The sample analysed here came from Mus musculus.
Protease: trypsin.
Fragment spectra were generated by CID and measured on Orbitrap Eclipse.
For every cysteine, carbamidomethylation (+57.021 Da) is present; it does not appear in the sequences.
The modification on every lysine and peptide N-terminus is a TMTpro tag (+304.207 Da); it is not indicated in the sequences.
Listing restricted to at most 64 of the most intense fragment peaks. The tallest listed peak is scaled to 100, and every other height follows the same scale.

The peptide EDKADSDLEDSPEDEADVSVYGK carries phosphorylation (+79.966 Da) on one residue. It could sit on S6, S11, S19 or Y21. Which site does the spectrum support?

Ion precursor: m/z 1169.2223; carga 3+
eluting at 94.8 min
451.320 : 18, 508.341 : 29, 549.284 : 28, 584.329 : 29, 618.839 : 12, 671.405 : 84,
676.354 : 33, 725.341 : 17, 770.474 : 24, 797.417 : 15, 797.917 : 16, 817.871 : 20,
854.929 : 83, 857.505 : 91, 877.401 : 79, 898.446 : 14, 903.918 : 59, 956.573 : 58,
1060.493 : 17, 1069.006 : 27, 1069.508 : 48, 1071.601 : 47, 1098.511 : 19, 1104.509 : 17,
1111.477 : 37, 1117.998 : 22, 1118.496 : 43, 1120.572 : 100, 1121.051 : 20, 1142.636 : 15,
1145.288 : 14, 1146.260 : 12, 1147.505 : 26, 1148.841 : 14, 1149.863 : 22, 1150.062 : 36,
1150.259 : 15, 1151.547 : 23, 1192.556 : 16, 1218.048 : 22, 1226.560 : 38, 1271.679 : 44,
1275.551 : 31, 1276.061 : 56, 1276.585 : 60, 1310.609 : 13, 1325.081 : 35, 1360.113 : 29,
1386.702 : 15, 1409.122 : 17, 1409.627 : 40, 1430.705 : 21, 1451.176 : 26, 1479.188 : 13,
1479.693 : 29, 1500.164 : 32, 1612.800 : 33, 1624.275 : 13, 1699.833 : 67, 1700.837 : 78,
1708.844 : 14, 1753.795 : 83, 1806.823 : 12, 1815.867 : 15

Site: S6. Peptide: EDKADS[Phospho]DLEDSPEDEADVSVYGK. The signal assigned to b7 2+ at 725.341, b10 2+ at 903.918 and y13 at 1699.833 is compatible with S6 and not with S11. Localization to S6 is in line with y5 at 857.505, b10 2+ at 903.918 and y13 at 1699.833; localization to S19 is not. Checked against y3 at 671.405, y5 at 857.505 and y13 at 1699.833: S6 fits, no fit for Y21.

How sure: 99%
Fragment ions: y1 at 451.320, y2 at 508.341, b2 at 549.284, b5 2+ at 584.329, b6-H3PO4 2+ at 618.839, y3 at 671.405, b7-H3PO4 2+ at 676.354, b7 2+ at 725.341, y4 at 770.474, b9-H3PO4 2+ at 797.417, b9-H3PO4 2+ M+1 at 797.917, b10-H3PO4 2+ at 854.929, y5 at 857.505, b11-H3PO4 2+ at 898.446, b10 2+ at 903.918, y6 at 956.573, b14-H3PO4 2+ at 1069.006, b14-H3PO4 2+ M+1 at 1069.508, y7 at 1071.601, b14 2+ at 1117.998, b14 2+ M+1 at 1118.496, y8 at 1142.636, b17-H3PO4 2+ at 1226.560, y9 at 1271.679, b17 2+ at 1275.551, b17 2+ M+1 at 1276.061, b18 2+ at 1325.081, y10 at 1386.702, b20-H2O 2+ at 1409.122, b20-NH3 2+ at 1409.627, y21 2+ at 1479.188, y21 2+ M+1 at 1479.693, y12 at 1612.800, y13 at 1699.833, y13 M+1 at 1700.837, b10-H3PO4 at 1708.844, b10 at 1806.823